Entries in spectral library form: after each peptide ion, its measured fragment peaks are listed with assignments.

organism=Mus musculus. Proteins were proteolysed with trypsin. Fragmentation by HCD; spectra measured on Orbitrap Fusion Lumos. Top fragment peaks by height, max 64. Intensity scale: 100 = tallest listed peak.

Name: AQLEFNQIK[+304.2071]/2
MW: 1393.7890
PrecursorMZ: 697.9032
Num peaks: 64
101.071 3 imm(Q)
120.081 7 imm(F)
166.050 3
178.262 3
183.077 16 b2-NH3
197.129 3
200.103 70 b2
214.155 3 internal QL-CO
215.139 4 internal LE-CO
225.124 3 internal LE-H2O
230.171 6
231.113 3
242.150 4 internal QL
243.110 6 internal NQ
243.134 17 internal LE
259.108 3 internal EF-H2O
262.119 5 internal FN
268.166 3
277.118 3 internal EF
296.161 2 b3-NH3
302.150 3
305.215 5 cleaved tag
313.187 21 b3
329.146 2
337.730 2
347.172 3
354.166 4
371.193 4 internal QLE
373.151 6
386.238 3
388.288 5
390.177 6 internal FNQ
390.203 4 internal LEF
399.189 2
407.193 3
414.235 3 a4
425.204 4 b4-NH3
442.231 8 b4
444.188 2
450.318 3
451.321 100 y1
461.304 3
504.246 3 internal LEFN
519.220 2 internal EFNQ
544.279 2
564.405 57 y2
574.388 2
615.278 3
632.305 2
674.453 5 y3-H2O
675.437 14 y3-NH3
686.315 3 b6-NH3
692.464 20 y3
771.470 3
789.481 6 y4-NH3
800.448 2
806.507 31 y4
817.475 2
936.549 6 y5-NH3
953.576 26 y5
1064.607 2 y6-H2O
1065.593 3 y6-NH3
1082.619 11 y6
1195.701 4 y7
Probability: 0.99

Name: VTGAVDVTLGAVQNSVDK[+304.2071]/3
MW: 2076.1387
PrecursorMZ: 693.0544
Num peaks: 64
101.071 6 imm(Q)
110.071 5
159.113 5
169.133 5
173.128 9 a2
175.119 7
178.254 7
178.264 22
183.113 4 b2-H2O
184.073 4
201.123 9 b2
210.025 6
215.102 4 internal VD
226.082 6
228.134 15 internal VQ
230.114 10 internal TGA
230.170 9
233.132 14
240.134 12 b3-H2O
243.109 6 internal QN
258.145 4 b3
284.161 4
301.187 9 a4
305.214 11 cleaved tag
312.130 7 internal QNS-H2O
323.224 7
329.182 25 b4
330.141 5 internal QNS
343.161 5 internal GAVD
343.197 6 internal TLGA
388.288 8
400.254 5 a5
418.297 6
426.199 6
428.251 5 b5
442.267 5
444.210 10
451.320 58 y1
489.272 5
525.267 8 b6-H2O
538.352 4
543.277 10 b6
566.347 100 y2
638.349 4
645.426 4
656.362 5
665.415 30 y3
684.355 5
725.383 5 b8-H2O
734.438 4 y4-H2O
739.401 5
752.448 19 y4
848.480 4 y5-H2O
849.468 12 y5-NH3
866.489 16 y5
885.467 4
913.501 6 b10
966.540 4
977.527 8 y6-NH3
984.533 7 b11
994.545 5 y6
1038.548 6
1124.565 8
1125.580 21
Probability: 0.99

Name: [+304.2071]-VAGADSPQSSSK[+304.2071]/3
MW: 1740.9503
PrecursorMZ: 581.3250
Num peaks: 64
101.071 3 imm(Q)
110.071 5
115.087 18
157.061 3
178.256 3
185.092 4 internal SP
198.124 8 internal PQ-CO
210.025 4
226.119 43 internal PQ
230.171 11
244.093 4 internal GAD
254.114 4
268.129 2
295.140 10 internal SPQ-H2O
296.124 3
302.193 4
305.215 11 cleaved tag
313.151 12 internal SPQ
315.130 4 internal AGAD
376.288 9 a1
382.171 3
388.289 6
394.217 4
403.223 5
404.283 36 b1
411.736 6 y5-H2O^2
428.747 9
442.745 3
450.317 3
451.262 6
451.320 36 y1
451.750 3
460.263 6 y6-H2O^2
460.755 11 y6-NH3^2
469.268 13 y6^2
475.321 21 b2
477.001 3
506.774 3
520.343 3 y2-H2O
532.342 28 b3
538.353 48 y2
543.322 3
548.375 5
575.384 5 a4
589.365 4
603.379 28 b4
607.374 3 y3-H2O
620.405 5
625.385 40 y3
676.395 7
694.407 5 y4-H2O
711.415 4
712.417 63 y4
717.405 4
718.407 73 b5
777.445 14 a6
787.428 31 b6-H2O
804.439 5
805.439 100 b6
822.463 3 y5-H2O
823.450 12 y5-NH3
840.476 9 y5
905.443 4
937.527 4 y6
Probability: 0.99